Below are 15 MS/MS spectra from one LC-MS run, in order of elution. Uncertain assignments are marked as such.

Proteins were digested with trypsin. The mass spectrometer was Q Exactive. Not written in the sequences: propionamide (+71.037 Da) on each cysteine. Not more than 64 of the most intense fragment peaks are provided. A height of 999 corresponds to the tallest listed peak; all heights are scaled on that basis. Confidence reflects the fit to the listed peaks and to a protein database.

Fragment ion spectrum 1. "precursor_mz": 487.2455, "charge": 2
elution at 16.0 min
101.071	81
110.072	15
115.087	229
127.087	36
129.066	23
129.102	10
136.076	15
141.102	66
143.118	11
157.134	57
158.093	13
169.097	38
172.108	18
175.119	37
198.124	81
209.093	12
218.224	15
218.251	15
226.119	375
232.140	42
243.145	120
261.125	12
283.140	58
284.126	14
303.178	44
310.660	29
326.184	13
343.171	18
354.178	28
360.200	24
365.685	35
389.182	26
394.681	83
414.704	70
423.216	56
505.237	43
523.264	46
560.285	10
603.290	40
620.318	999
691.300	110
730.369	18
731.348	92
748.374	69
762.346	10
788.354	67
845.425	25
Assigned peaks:
175.119: y1 +R
232.140: y2 +G
360.200: y3 +Q
523.264: y4 +Y
620.318: y5 +P
310.660: y5^2
748.374: y6 +Q
845.425: y7 +P
423.216: y7^2
129.066: b2 +AG
226.119: b3 +P
354.178: b4 +Q
158.093: y1-NH3
343.171: y3-NH3
603.290: y5-NH3
731.348: y6-NH3
414.704: y7-NH3^2
101.071: a2
198.124: a3
326.184: a4
261.125: PY internal
283.140: GPQ internal
389.182: QPY internal
136.076: immonium Y
First choice: AGPQPYQGR
Conf.: very high
Precursor error: -1.3 ppm
Observed mass: 972.476 Da

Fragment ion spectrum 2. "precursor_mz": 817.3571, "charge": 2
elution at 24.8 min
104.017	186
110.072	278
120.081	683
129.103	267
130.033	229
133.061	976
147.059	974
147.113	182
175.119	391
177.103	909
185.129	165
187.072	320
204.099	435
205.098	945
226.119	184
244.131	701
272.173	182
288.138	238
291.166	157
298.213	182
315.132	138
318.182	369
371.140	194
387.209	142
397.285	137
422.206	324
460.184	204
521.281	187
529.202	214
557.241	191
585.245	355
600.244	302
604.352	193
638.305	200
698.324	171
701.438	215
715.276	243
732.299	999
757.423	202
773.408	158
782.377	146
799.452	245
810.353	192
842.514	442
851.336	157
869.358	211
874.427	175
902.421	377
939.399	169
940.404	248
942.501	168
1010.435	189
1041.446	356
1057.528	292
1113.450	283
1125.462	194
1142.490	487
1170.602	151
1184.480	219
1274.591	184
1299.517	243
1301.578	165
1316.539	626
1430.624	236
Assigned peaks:
133.061: y1 +N
204.099: y2 +A
732.299: y7
869.358: y8 +H
940.404: y9 +A
1041.446: y10 +T
1142.490: y11 +T
1316.539: y12 +C
205.098: b2 +GF
318.182: b3 +I
902.421: b8
1301.578: b12
1430.624: b13 +E
187.072: y2-NH3
315.132: y3-H2O
715.276: y7-NH3
1125.462: y11-NH3
1299.517: y12-NH3
177.103: a2
874.427: a8
226.119: PAG internal
288.138: IC internal
600.244: PAGCEA internal
110.072: immonium H
120.081: immonium F
First choice: GFICTTAHPAGCEAN
Conf.: very high
Precursor error: -1.7 ppm
Observed mass: 1632.700 Da

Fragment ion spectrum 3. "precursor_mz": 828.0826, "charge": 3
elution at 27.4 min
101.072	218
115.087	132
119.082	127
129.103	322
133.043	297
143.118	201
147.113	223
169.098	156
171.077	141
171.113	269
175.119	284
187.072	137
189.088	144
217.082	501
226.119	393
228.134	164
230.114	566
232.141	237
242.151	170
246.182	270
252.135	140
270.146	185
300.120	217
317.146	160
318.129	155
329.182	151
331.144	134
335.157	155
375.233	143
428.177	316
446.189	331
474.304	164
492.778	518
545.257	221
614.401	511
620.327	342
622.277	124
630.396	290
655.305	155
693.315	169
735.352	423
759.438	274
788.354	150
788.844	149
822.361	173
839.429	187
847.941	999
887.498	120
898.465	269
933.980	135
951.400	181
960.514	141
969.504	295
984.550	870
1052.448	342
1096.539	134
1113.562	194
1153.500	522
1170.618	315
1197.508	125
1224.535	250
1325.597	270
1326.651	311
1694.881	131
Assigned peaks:
147.113: y1 +K
246.182: y2 +V
620.327: y6
735.352: y7 +N[+0.9840]
1113.562: y10 +QHL
1694.881: y16
847.941: y16^2
898.465: y17^2 +T
933.980: y18^2 +A
969.504: y19^2 +A
217.082: b2 +TD
318.129: b3 +T
446.189: b4 +Q
545.257: b5 +V
129.103: y1-H2O
1096.539: y10-NH3
839.429: y16-NH3^2
300.120: b3-H2O
428.177: b4-H2O
189.088: a2
242.151: VAA internal
252.135: ATP-H2O internal
270.146: ATP internal
329.182: TQV internal
101.072: immonium Q
First choice: TDTQVAATPATVNVQHLN[+0.9840]GSTEVK
Conf.: very high
Precursor error: -3.5 ppm
Observed mass: 2481.226 Da

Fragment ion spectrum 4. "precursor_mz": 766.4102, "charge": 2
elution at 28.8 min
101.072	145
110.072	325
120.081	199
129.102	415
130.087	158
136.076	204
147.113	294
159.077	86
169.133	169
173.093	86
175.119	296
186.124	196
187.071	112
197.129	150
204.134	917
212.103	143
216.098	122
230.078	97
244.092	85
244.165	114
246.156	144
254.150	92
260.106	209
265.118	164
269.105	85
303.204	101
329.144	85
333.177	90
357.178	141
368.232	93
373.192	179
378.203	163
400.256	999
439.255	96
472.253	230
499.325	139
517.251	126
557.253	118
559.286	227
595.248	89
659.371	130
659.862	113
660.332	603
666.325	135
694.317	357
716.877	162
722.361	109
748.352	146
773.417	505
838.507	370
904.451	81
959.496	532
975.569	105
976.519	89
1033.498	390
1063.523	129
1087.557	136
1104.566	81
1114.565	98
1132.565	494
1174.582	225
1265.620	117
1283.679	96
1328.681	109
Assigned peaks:
147.113: y1 +K
204.134: y2 +G
303.204: y3 +V
400.256: y4 +P
499.325: y5 +V
838.507: y8 +PIE
975.569: y9 +H
716.877: y13^2
329.144: b3 +VN[+0.9840]N
557.253: b5 +LD
694.317: b6 +H
904.451: b8 +PI
1033.498: b9 +E
517.251: b9^2
1132.565: b10 +V
1328.681: b12 +PV
129.102: y1-H2O
130.087: y1-NH3
186.124: y2-H2O
1114.565: b10-H2O
666.325: a6
1104.566: a10
169.133: VP-CO internal
197.129: VP internal
230.078: N[+0.9840]N internal
254.150: PVG internal
439.255: PIEV internal
110.072: immonium H
First choice: VN[+0.9840]NLDHPIEVPVGK
Conf.: moderate
Other possibilities: VNN[+0.9840]LDHPIEVPVGK - very low
Observed mass: 1530.806 Da

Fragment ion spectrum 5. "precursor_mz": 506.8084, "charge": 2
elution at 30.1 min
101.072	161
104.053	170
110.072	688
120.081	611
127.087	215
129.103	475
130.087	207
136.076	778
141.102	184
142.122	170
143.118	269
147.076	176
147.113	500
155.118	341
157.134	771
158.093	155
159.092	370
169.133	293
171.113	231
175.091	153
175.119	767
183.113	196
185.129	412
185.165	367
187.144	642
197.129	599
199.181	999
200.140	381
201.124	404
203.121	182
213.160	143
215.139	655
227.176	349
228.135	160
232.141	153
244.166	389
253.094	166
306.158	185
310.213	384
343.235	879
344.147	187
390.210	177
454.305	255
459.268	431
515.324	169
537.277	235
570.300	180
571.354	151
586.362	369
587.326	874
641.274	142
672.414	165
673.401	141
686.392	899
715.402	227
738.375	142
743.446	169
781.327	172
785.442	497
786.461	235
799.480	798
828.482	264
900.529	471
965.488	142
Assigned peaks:
147.113: y1 +K
343.235: y3 +PV
785.442: y7
227.176: b2 +IL
129.103: y1-H2O
130.087: y1-NH3
199.181: a2
First choice: ILVDEVPVK isolated at M+1
Conf.: moderate
Observed mass: 1011.602 Da (M+1 peak)

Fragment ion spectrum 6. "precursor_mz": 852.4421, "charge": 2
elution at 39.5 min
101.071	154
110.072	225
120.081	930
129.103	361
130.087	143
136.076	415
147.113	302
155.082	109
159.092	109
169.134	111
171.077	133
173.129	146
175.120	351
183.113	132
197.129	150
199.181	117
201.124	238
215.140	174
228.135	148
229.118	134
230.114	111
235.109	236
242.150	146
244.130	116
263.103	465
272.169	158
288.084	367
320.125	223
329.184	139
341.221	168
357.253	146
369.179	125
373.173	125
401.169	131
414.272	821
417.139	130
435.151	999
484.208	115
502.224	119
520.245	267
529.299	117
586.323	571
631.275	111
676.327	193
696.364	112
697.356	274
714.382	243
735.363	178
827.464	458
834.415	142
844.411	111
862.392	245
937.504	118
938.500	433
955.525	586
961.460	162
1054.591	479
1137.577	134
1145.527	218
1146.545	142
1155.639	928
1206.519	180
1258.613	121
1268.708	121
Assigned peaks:
147.113: y1 +K
357.253: y3 +PL
414.272: y4 +G
529.299: y5 +D
586.323: y6 +G
714.382: y7 +Q
827.464: y8 +L
955.525: y9 +Q
1054.591: y10 +V
1155.639: y11 +T
263.103: b2 +FD
320.125: b3 +G
435.151: b4 +D
129.103: y1-H2O
130.087: y1-NH3
696.364: y7-H2O
697.356: y7-NH3
937.504: y9-H2O
938.500: y9-NH3
417.139: b4-H2O
631.275: b6-H2O
235.109: a2
155.082: GP internal
173.129: TV-CO internal
183.113: TV-H2O internal
197.129: IT-H2O internal
201.124: TV internal
215.140: IT internal
228.135: VQ internal
229.118: DI internal
242.150: QL internal
288.084: DGD internal
329.184: TVQ internal
341.221: VQL internal
401.169: DGDI internal
101.071: immonium Q
120.081: immonium F
First choice: FDGDITVQLQGDGPLK isolated at M+1
Conf.: very high
Observed mass: 1702.870 Da (M+1 peak)

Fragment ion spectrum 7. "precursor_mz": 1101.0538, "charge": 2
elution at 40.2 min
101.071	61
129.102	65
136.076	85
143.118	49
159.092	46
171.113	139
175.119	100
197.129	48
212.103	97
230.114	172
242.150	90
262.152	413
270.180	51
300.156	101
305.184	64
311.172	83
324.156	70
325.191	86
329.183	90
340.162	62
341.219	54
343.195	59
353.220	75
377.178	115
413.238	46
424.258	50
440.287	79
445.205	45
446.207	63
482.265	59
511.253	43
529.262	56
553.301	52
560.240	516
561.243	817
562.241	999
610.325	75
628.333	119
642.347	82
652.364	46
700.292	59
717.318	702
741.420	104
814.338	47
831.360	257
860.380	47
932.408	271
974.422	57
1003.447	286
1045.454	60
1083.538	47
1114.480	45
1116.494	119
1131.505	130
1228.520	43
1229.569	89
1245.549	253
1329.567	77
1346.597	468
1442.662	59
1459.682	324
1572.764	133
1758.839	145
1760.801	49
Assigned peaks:
175.119: y1 +R
262.152: y2 +S
377.178: y3 +D
717.318: y6 +PNE
831.360: y7 +N
932.408: y8 +T
1003.447: y9 +A
1131.505: y10 +Q
1245.549: y11 +N
1346.597: y12 +T
1459.682: y13 +L
1572.764: y14 +L
1758.839: y16 +GE
171.113: b2 +VA
242.150: b3 +A
329.183: b4 +S
628.333: b7 +LGE
741.420: b8 +L
700.292: y6-NH3
814.338: y7-NH3
1114.480: y10-NH3
1228.520: y11-NH3
1329.567: y12-NH3
1442.662: y13-NH3
311.172: b4-H2O
424.258: b5-H2O
610.325: b7-H2O
143.118: a2
212.103: NP internal
230.114: AAS internal
300.156: LGE internal
413.238: LGEL internal
101.071: immonium Q
First choice: VAASLGELLTNQATNPNEDSR isolated at M+1
Conf.: very high
Observed mass: 2200.093 Da (M+1 peak)

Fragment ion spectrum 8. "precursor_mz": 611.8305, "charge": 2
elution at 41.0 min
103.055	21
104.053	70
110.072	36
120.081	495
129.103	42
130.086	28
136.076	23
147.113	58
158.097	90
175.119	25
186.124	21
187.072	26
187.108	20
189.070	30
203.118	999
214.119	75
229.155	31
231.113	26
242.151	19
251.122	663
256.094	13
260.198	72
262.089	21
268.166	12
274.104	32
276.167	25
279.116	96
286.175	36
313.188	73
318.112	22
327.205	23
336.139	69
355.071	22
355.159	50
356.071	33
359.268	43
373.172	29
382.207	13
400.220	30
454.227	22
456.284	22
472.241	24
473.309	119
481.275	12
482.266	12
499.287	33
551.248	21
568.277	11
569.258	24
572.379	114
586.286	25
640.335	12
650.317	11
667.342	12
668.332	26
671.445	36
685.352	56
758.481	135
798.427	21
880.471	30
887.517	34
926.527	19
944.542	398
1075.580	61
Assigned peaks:
147.113: y1 +K
260.198: y2 +L
359.268: y3 +V
473.309: y4 +N
572.379: y5 +V
671.445: y6 +V
758.481: y7 +S
887.517: y8 +E
944.542: y9 +G
1075.580: y10 +M
279.116: b2 +FM
336.139: b3 +G
129.103: y1-H2O
130.086: y1-NH3
456.284: y4-NH3
926.527: y9-H2O
251.122: a2
186.124: VN-CO internal
187.072: GE internal
187.108: SV internal
189.070: MG internal
214.119: VN internal
256.094: GES-H2O internal
268.166: SVV-H2O internal
274.104: GES internal
286.175: SVV internal
313.188: VVN internal
318.112: MGE internal
327.205: NVL internal
373.172: GESV internal
400.220: SVVN internal
104.053: immonium M
120.081: immonium F
First choice: FMGESVVNVLK
Conf.: very high
Precursor error: +3.0 ppm
Observed mass: 1221.646 Da

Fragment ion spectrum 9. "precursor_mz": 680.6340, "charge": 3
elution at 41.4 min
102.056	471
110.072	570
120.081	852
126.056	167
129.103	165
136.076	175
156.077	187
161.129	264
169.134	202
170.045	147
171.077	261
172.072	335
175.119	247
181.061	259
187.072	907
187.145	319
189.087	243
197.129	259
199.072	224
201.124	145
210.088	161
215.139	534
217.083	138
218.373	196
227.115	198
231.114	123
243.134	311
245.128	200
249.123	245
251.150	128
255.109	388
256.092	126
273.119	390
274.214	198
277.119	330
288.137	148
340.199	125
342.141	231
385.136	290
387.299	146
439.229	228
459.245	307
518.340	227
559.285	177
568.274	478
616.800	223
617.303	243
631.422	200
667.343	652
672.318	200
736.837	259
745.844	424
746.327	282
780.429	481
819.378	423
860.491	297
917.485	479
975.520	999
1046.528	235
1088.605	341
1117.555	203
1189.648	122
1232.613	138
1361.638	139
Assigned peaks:
175.119: y1 +R
439.229: y3 +YT
568.274: y4 +E
667.343: y5 +V
780.429: y6 +L
917.485: y7 +H
459.245: y7^2
1046.528: y8 +E
559.285: y9^2 +A
616.800: y10^2 +D
1361.638: y11 +E
745.844: y12^2 +E
819.378: y13^2 +F
217.083: b2 +ES
672.318: y11-H2O^2
736.837: y12-H2O^2
199.072: b2-H2O
256.092: b3-H2O
385.136: b4-H2O
102.056: a1
189.087: a2
187.072: GE internal
249.123: EF-CO internal
251.150: HL internal
277.119: EF internal
110.072: immonium H
120.081: immonium F
136.076: immonium Y
617.303: y10^2 iso1
First choice: ESGEFEEDAEHLVEYTR
Conf.: very high
Precursor error: +2.2 ppm
Observed mass: 2038.880 Da

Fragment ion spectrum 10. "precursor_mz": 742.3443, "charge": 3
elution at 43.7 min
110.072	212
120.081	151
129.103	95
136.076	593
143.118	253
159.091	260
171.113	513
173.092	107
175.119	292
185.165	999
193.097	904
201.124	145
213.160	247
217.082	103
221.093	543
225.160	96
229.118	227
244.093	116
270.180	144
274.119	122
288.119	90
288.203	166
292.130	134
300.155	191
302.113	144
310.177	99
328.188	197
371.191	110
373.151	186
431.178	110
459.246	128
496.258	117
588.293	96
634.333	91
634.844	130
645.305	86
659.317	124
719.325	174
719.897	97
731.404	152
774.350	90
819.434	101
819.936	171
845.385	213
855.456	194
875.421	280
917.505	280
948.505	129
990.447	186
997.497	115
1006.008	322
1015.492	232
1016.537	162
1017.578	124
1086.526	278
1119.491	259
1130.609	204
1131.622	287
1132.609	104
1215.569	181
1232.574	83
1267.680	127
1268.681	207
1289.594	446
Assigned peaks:
175.119: y1 +R
459.246: y3 +FH
588.293: y4 +E
719.325: y5 +M
875.421: y7 +GV
990.447: y8 +N[+0.9840]
1119.491: y9 +E
1232.574: y10 +I
1289.594: y11 +G
645.305: y11^2
221.093: b2 +GY
292.130: b3 +A
274.119: b3-H2O
193.097: a2
288.119: ATD internal
300.155: GIE internal
431.178: TDVD internal
110.072: immonium H
120.081: immonium F
136.076: immonium Y
First choice: GYATDVDTIGIEN[+0.9840]GVMEFHR
Conf.: very high
Precursor error: +0.2 ppm
Observed mass: 2224.011 Da

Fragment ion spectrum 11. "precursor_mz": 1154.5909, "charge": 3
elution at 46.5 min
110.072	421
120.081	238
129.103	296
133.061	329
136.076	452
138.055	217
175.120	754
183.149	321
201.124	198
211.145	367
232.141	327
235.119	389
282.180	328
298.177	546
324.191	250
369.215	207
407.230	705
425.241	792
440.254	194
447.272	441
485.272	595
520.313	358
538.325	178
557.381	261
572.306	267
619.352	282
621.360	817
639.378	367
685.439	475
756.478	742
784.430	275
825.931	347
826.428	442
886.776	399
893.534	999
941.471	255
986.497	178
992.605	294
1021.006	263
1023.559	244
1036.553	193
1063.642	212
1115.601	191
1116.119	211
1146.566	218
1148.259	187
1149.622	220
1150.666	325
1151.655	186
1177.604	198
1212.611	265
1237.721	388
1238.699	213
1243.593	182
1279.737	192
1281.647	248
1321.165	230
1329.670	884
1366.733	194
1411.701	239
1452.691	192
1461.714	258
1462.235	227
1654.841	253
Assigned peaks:
175.120: y1 +R
557.381: y5
685.439: y6 +Q
756.478: y7 +A
893.534: y8 +H
447.272: y8^2
992.605: y9 +V
1063.642: y10 +A
1150.666: y11 +S
1237.721: y12 +S
619.352: y12^2
1366.733: y13 +E
324.191: b3-H2O
425.241: b4-H2O
538.325: b5-H2O
639.378: b6-H2O
1036.553: b9-H2O
1149.622: b10-H2O
110.072: immonium H
136.076: immonium Y
First choice: Q[+0.9840]IVTLTYPHIGNVGTNAADEESSAVHAQGLVIR
Conf.: low
Other possibilities: QIVTLTYPHIGNVGTN[+0.9840]AADEESSAVHAQGLVIR - very low; QIVTLTYPHIGN[+0.9840]VGTNAADEESSAVHAQGLVIR - very low
Observed mass: 3460.751 Da

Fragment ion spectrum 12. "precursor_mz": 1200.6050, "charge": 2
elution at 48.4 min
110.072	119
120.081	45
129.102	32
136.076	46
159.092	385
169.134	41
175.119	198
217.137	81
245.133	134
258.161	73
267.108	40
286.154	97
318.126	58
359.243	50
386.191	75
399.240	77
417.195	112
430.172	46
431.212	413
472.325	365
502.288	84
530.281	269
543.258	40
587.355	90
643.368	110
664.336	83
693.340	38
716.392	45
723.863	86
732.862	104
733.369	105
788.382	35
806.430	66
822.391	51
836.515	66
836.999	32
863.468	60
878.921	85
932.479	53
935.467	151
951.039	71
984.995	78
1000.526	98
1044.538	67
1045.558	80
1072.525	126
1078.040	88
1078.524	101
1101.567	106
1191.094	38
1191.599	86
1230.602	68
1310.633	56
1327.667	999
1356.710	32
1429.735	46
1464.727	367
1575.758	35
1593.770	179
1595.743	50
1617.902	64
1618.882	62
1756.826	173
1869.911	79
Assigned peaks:
175.119: y1 +R
359.243: y3 +AL
472.325: y4 +L
587.355: y5 +D
716.392: y6 +E
863.468: y7 +F
1000.526: y8 +H
1101.567: y9 +T
1230.602: y10 +E
1327.667: y11 +P
664.336: y11^2
1464.727: y12 +H
732.862: y12^2
1593.770: y13 +E
1756.826: y14 +Y
878.921: y14^2
1869.911: y15 +L
984.995: y16^2 +V
1078.040: y17^2 +W
245.133: b2 +IM
431.212: b3 +W
530.281: b4 +V
643.368: b5 +L
806.430: b6 +Y
935.467: b7 +E
1072.525: b8 +H
1310.633: y11-NH3
723.863: y12-H2O^2
1575.758: y13-H2O
788.382: y13-H2O^2
217.137: a2
502.288: a4
1044.538: a8
1191.094: parent-H2O^2
1191.599: parent-NH3^2
258.161: WV-CO internal
267.108: EH internal
286.154: WV internal
318.126: MW internal
399.240: WVL internal
417.195: MWV internal
430.172: YEH internal
543.258: LYEH internal
110.072: immonium H
120.081: immonium F
136.076: immonium Y
159.092: immonium W
733.369: y12^2 iso1
First choice: IMWVLYEHPETHFEDLALR isolated at M+1
Conf.: very high
Observed mass: 2399.195 Da (M+1 peak)

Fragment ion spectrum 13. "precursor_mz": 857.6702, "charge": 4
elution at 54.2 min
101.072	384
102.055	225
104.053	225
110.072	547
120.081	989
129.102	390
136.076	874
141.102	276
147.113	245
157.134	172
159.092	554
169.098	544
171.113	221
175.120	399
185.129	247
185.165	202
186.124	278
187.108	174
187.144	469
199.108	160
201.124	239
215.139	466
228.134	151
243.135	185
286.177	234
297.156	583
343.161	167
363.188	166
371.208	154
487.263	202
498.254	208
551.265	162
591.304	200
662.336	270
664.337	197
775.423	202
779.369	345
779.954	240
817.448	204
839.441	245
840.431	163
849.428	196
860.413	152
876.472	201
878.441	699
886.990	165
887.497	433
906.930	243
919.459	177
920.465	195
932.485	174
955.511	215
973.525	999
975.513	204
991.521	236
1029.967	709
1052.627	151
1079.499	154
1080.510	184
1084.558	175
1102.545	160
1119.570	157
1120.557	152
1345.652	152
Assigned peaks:
147.113: y1 +K
363.188: y3 +TD
591.304: y5 +DI
662.336: y6 +A
775.423: y7 +L
876.472: y8 +T
973.525: y9 +P
487.263: y9^2
185.129: b2 +LA
371.208: b3 +W
849.428: b13^2
906.930: b14^2 +D
1029.967: b16^2 +MD
1079.499: b17^2 +V
129.102: y1-H2O
955.511: y9-H2O
1084.558: y10-NH3
157.134: a2
141.102: PA-CO internal
169.098: PA internal
171.113: PT-CO internal
187.144: TL-CO internal
199.108: PT internal
201.124: TV internal
215.139: TL internal
286.177: TLA internal
297.156: PAQ internal
498.254: PTLAD internal
101.072: immonium Q
104.053: immonium M
110.072: immonium H
120.081: immonium F
136.076: immonium Y
159.092: immonium W
First choice: LAWFYQTVHHDLWDMDVPAQPTLADITDK isolated at M+1
Conf.: high
Observed mass: 3426.652 Da (M+1 peak)

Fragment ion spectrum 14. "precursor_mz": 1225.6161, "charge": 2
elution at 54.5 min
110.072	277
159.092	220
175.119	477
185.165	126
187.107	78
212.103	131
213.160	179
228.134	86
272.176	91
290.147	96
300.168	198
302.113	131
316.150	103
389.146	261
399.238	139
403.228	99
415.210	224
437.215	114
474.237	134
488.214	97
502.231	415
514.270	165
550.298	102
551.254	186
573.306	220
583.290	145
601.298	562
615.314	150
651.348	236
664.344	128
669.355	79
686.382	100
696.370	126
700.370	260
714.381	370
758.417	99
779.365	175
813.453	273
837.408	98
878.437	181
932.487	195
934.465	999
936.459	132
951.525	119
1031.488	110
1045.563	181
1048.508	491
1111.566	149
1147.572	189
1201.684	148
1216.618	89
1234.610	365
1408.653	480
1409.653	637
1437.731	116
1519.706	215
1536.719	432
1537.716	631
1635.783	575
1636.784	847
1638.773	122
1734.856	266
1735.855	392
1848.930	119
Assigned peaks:
175.119: y1 +R
290.147: y2 +D
403.228: y3 +L
550.298: y4 +F
651.348: y5 +T
837.408: y7 +GE
934.465: y8 +P
1048.508: y9 +N
1147.572: y10 +V
1234.610: y11 +S
1408.653: y12 +C
1536.719: y13 +Q
1635.783: y14 +V
1734.856: y15 +V
213.160: b2 +VL
601.298: b5 +SDW
714.381: b6 +L
813.453: b7 +V
1031.488: y9-NH3
583.290: b5-H2O
696.370: b6-H2O
185.165: a2
573.306: a5
187.107: SV internal
212.103: NP internal
228.134: VQ internal
302.113: DW internal
316.150: LSD internal
389.146: SDW internal
399.238: WLV internal
502.231: LSDW internal
514.270: DWLV internal
159.092: immonium W
1409.653: y12 iso1
1537.716: y13 iso1
1636.784: y14 iso1
1735.855: y15 iso1
First choice: VLSDWLVVQCSVNPGETFLDR isolated at M+2
Conf.: high
Other possibilities: VLSDWLVVECSVNPGETFLDR isolated at M+1 - very low
Observed mass: 2449.218 Da (M+2 peak)

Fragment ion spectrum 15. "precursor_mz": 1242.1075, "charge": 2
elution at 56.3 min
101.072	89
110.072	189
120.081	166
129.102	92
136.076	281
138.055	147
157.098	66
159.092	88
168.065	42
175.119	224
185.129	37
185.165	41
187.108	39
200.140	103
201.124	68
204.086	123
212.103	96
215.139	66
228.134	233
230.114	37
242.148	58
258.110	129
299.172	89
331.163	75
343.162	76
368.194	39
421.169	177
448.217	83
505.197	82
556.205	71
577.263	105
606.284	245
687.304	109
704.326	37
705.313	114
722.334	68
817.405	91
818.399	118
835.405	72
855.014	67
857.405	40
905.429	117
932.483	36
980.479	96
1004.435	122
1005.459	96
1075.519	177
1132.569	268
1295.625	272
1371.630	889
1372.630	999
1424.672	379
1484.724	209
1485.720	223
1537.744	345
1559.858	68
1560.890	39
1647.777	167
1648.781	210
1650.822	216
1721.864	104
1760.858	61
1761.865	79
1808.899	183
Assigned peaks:
175.119: y1 +R
606.284: y4 +MWN
1004.435: y7 +PWD
1371.630: y11
1484.724: y12 +I
1647.777: y13 +Y
1760.858: y14 +L
258.110: b2 +QE
421.169: b3 +Y
722.334: b6 +TSL
835.405: b7 +L
1761.865: b15
505.197: b4-NH3
704.326: b6-H2O
705.313: b6-NH3
817.405: b7-H2O
818.399: b7-NH3
980.479: b8-H2O
101.072: a1
230.114: a2
368.194: PAQA internal
136.076: immonium Y
159.092: immonium W
1372.630: y11 iso1
1485.720: y12 iso1
1648.781: y13 iso1
First choice: QEYTSLLYIPAQAPWDMWNR isolated at M+1
Conf.: very high
Observed mass: 2482.200 Da (M+1 peak)